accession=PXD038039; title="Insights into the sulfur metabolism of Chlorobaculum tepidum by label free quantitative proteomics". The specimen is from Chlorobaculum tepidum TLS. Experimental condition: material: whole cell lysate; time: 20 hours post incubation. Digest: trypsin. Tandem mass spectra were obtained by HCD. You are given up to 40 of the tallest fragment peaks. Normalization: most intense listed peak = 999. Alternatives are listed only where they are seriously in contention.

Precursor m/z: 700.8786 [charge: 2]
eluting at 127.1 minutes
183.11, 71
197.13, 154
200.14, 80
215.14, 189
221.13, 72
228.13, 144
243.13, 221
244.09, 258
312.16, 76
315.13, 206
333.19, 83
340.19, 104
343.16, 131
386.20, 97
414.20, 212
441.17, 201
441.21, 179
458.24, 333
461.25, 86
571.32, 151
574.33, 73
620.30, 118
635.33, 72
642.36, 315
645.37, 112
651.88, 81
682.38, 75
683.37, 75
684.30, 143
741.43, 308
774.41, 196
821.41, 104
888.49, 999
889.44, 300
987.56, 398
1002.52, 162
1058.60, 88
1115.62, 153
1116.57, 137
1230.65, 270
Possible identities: {"AVDGAVFVALPGER": "99%"}
Elemental formula: C63H101N17O19 | Monoisotopic mass: 1399.7460 Da | Protein: UDP-N-acetylmuramoyl-tripeptide--D-alanyl-D-alanine ligase (murF, Q8KGD0) | Protein positions: 41-54 | Organism: Chlorobaculum tepidum | Observed mass: 1399.743 Da
Matched peaks:
228.13 internal GAV
244.09 internal DGA
343.16 b4
386.20 a5
414.20 b5
441.21 y4-NH3
458.24 y4
571.32 y5
642.36 y6
741.43 y7
888.49 y8
987.56 y9
1058.60 y10
1115.62 y11
1230.65 y12
Probably mixed in: IGLNLDEAIQASR, charge 2, m/z 700.38; its peaks: y3 333.19, y4 461.25, y5 574.33, y6 645.37, y7 774.41, y8 889.44, y9 1002.52, y10 1116.57